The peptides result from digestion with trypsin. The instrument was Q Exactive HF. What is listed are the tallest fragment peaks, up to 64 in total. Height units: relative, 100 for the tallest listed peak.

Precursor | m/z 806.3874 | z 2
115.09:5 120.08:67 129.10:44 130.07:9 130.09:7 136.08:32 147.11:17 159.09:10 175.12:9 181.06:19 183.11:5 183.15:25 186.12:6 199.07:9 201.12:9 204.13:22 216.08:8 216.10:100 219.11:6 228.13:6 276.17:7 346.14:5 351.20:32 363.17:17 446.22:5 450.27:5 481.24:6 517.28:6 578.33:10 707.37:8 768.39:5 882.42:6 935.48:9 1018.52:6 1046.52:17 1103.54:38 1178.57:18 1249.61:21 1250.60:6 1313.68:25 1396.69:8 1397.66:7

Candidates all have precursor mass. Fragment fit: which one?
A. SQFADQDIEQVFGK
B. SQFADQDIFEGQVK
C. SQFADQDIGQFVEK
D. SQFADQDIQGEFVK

A = SQFADQDIEQVFGK. Matched b and y ions per candidate: 12 for A, 8 for B, 8 for C and 8 for D.

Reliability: 0.99
Peak assignments: 147.11 [y1]; 204.13 [y2]; 351.20 [y3]; 450.27 [y4]; 578.33 [y5]; 707.37 [y6]; 935.48 [y8]; 1178.57 [y10]; 1249.61 [y11]; 1396.69 [y12]; 216.10 [b2]; 363.17 [b3]; 129.10 [y1-18]; 130.09 [y1-17]; 186.12 [y2-18]; 1046.52 [y9-17]; 199.07 [b2-17]; 346.14 [b3-17]; 219.11 [internal FA]; 228.13 [internal QV]; 120.08 [imm. F]